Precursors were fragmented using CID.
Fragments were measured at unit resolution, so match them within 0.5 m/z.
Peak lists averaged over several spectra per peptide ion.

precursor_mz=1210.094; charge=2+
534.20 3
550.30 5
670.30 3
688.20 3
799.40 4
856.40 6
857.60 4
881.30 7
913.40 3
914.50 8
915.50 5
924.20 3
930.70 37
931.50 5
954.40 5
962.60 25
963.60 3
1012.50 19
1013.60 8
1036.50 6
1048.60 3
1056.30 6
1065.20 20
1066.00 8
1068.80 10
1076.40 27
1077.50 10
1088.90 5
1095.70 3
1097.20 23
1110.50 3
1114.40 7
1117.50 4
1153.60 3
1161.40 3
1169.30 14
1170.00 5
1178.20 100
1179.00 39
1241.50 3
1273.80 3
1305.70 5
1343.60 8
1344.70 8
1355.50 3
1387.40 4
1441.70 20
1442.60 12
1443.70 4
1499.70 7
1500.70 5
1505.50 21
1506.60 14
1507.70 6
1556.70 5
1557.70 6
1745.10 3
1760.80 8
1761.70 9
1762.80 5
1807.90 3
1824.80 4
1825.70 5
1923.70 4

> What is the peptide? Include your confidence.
{"LLGPDVGFDSINDRPM(ox)AEELSK": "confident, 99%"}

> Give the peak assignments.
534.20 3 none
550.30 5 none
670.30 3 none
688.20 3 none
799.40 4 b8+
856.40 6 none
857.60 4 none
881.30 7 none
913.40 3 none
914.50 8 b9+
915.50 5 b9+ 13C
924.20 3 none
930.70 37 none
931.50 5 none
954.40 5 none
962.60 25 y17++
963.60 3 none
1012.50 19 none
1013.60 8 none
1036.50 6 none
1048.60 3 none
1056.30 6 none
1065.20 20 none
1066.00 8 none
1068.80 10 y19++
1076.40 27 y9+
1077.50 10 y9+ 13C
1088.90 5 none
1095.70 3 none
1097.20 23 y20++
1110.50 3 none
1114.40 7 b11+
1117.50 4 none
1153.60 3 y21++
1161.40 3 none
1169.30 14 none
1170.00 5 none
1178.20 100 none
1179.00 39 none
1241.50 3 none
1273.80 3 none
1305.70 5 y11+
1343.60 8 b13+
1344.70 8 b13+ 13C
1355.50 3 none
1387.40 4 none
1441.70 20 none
1442.60 12 none
1443.70 4 none
1499.70 7 b14+
1500.70 5 b14+ 13C
1505.50 21 y13+
1506.60 14 y13+ 13C
1507.70 6 none
1556.70 5 none
1557.70 6 none
1745.10 3 none
1760.80 8 none
1761.70 9 none
1762.80 5 none
1807.90 3 none
1824.80 4 y16+
1825.70 5 y16+ 13C
1923.70 4 y17+

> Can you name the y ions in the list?
y9, y11, y13, y16, y17, y19, y20 and y21.

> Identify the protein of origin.
Uronate isomerase (uxaC, P0A8G3), residues 311 to 332.

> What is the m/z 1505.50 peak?
For m/z 1505.50, the assignment is y13+: the last 13 residues (SINDRPMAEELSK), charge 1+.